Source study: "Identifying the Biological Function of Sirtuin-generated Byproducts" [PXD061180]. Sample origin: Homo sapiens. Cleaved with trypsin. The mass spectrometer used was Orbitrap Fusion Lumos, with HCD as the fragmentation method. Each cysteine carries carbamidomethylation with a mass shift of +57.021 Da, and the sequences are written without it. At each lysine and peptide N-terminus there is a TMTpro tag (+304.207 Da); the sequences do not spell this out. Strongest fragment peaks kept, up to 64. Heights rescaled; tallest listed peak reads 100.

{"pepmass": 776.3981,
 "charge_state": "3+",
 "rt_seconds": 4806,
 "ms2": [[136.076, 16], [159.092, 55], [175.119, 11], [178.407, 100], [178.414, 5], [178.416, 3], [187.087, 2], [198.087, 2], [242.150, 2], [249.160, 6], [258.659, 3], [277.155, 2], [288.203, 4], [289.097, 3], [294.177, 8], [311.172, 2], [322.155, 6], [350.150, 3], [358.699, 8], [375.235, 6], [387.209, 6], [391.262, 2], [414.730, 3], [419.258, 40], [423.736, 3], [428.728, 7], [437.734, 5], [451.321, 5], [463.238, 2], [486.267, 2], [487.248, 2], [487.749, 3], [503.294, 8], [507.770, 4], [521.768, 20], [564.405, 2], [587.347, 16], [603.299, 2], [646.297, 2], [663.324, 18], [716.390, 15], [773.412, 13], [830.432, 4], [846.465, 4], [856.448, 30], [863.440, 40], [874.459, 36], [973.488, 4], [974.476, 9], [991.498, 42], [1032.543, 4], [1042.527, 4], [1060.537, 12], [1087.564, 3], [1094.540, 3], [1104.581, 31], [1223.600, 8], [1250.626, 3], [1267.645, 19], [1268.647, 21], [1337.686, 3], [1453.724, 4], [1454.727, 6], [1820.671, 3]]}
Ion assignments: {"175.119": "y1", "288.203": "y2", "375.235": "y3", "503.294": "y4", "663.324": "y5", "863.440": "y7", "991.498": "y8", "1104.581": "y9", "1267.645": "y10", "1453.724": "y11", "419.258": "b1", "587.347": "b3", "716.390": "b4", "773.412": "b5", "874.459": "b6", "1060.537": "b7", "1223.600": "b8", "486.267": "y4-NH3", "646.297": "y5-NH3", "973.488": "y8-H2O", "974.476": "y8-NH3", "487.248": "y8-H2O++", "1087.564": "y9-NH3", "1250.626": "y10-NH3", "856.448": "b6-H2O", "1042.527": "b7-H2O", "391.262": "a1", "846.465": "a6", "1032.543": "a7", "242.150": "IQ internal", "249.160": "YI-CO internal", "277.155": "YI internal", "289.097": "CQ internal", "322.155": "WY-CO internal", "350.150": "WY internal", "136.076": "imm Y", "159.092": "imm W", "487.749": "y8-H2O++ isotope", "1268.647": "y10 isotope", "1454.727": "y11 isotope"}
Assignment: NPAEGTWYIQSLCQSLR 99%
Chemical formula: C96[13C]7H160N26[15N]2O31S
Theoretical neutral mass: 2326.1701 Da
Mass error: +1.0 ppm
Cleavages seen: 14 of 16
Organism: Homo sapiens
Neutral mass: 2326.172 Da
Stretches of unproven order: P2-A3, S11-L12